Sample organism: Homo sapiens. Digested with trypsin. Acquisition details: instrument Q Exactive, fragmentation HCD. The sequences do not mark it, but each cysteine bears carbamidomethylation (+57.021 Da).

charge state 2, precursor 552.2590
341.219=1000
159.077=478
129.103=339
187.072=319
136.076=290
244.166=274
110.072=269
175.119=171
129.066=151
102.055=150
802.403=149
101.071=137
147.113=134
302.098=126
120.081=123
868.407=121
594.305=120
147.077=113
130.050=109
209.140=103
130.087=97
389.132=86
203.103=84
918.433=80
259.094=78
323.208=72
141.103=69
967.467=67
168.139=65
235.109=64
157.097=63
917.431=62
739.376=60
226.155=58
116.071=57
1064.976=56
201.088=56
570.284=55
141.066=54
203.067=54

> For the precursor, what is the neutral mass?
The neutral mass is 1102.503 Da, from (m/z − 1.00728) × 2.

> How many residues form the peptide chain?
Length: 10 residues.

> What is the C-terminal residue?
The residue is lysine (K).

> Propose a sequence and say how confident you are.
DADSCTIPPK (confidence 0.99)

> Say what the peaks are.
m/z 147.113: y(1)
m/z 244.166: y(2)
m/z 341.219: y(3)
m/z 917.431: y(8)
m/z 187.072: b(2)
m/z 302.098: b(3)
m/z 389.132: b(4)
m/z 129.103: y(1)-H2O
m/z 130.087: y(1)-NH3
m/z 226.155: y(2)-H2O
m/z 323.208: y(3)-H2O
m/z 159.077: a(2)
m/z 203.067: int DS

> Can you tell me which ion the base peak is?
Assignment for m/z 341.219: y(3), i.e. the last 3 residues (PPK), charge 1+.

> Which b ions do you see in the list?
b2, b3 and b4.

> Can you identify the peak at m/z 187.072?
The peak at m/z 187.072 is b(2): the first 2 residues (DA), charge 1+.